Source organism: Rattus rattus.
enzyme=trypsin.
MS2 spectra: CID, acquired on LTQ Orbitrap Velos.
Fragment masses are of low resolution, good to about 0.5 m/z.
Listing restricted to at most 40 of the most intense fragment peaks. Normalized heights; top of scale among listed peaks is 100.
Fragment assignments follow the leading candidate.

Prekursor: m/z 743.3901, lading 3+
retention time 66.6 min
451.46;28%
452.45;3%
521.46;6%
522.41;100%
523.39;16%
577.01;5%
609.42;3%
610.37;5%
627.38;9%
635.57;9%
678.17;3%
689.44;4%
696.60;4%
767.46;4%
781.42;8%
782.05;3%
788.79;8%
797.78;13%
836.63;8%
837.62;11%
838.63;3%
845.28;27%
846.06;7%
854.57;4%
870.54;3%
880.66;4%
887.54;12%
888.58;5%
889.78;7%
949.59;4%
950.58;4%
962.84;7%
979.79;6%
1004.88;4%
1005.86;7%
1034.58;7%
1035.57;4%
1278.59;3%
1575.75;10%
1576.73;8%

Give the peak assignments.
y1 (451.46) | y2 (522.41) | y3 (635.57) | y5 (837.62) | y6 (950.58) | y14 2+ (979.79) | b6 (627.38) | b8 (887.54) | b9 (1034.58) | b11 (1278.59) | b12 2+ (696.60) | b14 2+ (797.78) | b16 2+ (889.78) | b6-H2O (609.42) | b6-NH3 (610.37) | b8-NH3 (870.54) | b14-H2O (1575.75) | b15-H2O 2+ (845.28) | b16-H2O 2+ (880.66) | y1 M+1 (452.45) | y2 M+1 (523.39) | y5 M+1 (838.63) | b8 M+1 (888.58) | b9 M+1 (1035.57) | b14-H2O M+1 (1576.73)

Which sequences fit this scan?
QAAPC[Carbamidomethyl]VLFFDELDSIAK[iTRAQ8plex] (near certain, 99%)

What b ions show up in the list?
b6, b8, b9, b11, b12, b14 and b16.

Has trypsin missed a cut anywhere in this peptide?
Zero missed sites.